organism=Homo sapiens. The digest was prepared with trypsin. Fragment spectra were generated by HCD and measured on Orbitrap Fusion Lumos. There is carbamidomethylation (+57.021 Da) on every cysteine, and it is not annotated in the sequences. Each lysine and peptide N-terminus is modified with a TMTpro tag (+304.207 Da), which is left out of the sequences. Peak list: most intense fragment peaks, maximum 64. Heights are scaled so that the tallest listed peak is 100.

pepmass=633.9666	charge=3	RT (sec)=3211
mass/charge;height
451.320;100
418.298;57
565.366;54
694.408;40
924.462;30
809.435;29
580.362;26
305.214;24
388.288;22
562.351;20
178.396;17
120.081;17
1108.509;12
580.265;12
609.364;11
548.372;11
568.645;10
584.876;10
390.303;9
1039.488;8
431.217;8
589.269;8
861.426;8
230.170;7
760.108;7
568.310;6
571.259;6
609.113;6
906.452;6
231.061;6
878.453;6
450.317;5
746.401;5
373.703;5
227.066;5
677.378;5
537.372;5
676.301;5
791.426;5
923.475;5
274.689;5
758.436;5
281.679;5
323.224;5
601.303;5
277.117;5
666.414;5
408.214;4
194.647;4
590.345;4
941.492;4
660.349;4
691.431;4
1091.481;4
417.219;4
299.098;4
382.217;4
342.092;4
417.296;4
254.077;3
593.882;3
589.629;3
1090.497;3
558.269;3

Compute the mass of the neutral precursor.
1898.878 Da, the result of (m/z minus 1.00728) times 3.

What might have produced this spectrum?
LFEDDDS(+79.97)NEK
Conf.: confident, 99%

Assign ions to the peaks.
120.081,immonium F
231.061,internal-DD
277.117,internal-FE
281.679,y2-18^2+
305.214,whole tag
382.217,y4-98^2+
390.303,a1
418.298,b1
451.320,y1
537.372,a2
562.351,y2-18
565.366,b2
580.362,y2
601.303,prec-98^3+
666.414,a3
677.378,y3-17
694.408,b3
791.426,b4-18
809.435,b4
878.453,y5-98
906.452,b5-18
924.462,b5
1039.488,b6
1108.509,b7-98

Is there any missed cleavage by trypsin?
It has none.

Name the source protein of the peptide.
17S U2 SnRNP complex component HTATSF1 (HTATSF1, O43719), residues 696 to 705.